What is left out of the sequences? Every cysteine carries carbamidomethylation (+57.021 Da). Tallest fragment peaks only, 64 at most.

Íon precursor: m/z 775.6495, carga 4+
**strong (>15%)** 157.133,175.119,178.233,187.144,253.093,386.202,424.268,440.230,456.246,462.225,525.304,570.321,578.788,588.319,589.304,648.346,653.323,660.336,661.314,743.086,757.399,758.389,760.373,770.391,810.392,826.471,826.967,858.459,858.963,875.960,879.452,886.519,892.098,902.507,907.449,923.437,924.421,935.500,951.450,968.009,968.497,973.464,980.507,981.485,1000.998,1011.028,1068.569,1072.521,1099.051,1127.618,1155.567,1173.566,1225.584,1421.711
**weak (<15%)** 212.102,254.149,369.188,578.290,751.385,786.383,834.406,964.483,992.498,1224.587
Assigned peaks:
- 157.133: a2
- 254.149: b3-H2O
- 440.230: y8++
- 462.225: b8++
- 588.319: y5
- 653.323: b12-H2O++
- 661.314: b6
- 760.373: b7
- 879.452: y8
- 923.437: b8
- 968.009: y18++
- 980.507: y9
- 1011.028: b18++
ID: ALSDHHVYLEGTLLKPN[Deamidated]MVTPGHACPIK
Reliability: 25%
Competing matches: ALSDHHVYLEGTLLKPNMVTPGHACPIK selected as M+1 (5%)
Observed mass: 3098.569 Da

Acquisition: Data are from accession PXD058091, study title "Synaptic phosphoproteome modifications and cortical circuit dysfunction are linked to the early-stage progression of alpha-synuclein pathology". The specimen is from Mus musculus. Sample conditions: strain: C57; material: sensorimotor cortex homogenate; treatment: alpha-synuclein preformed fibrils; time: 3 months post-injection; extract: phosphopeptide enrichment (PolyMAC). The proteins had been digested by trypsin. Measured on Orbitrap Fusion Lumos (HCD).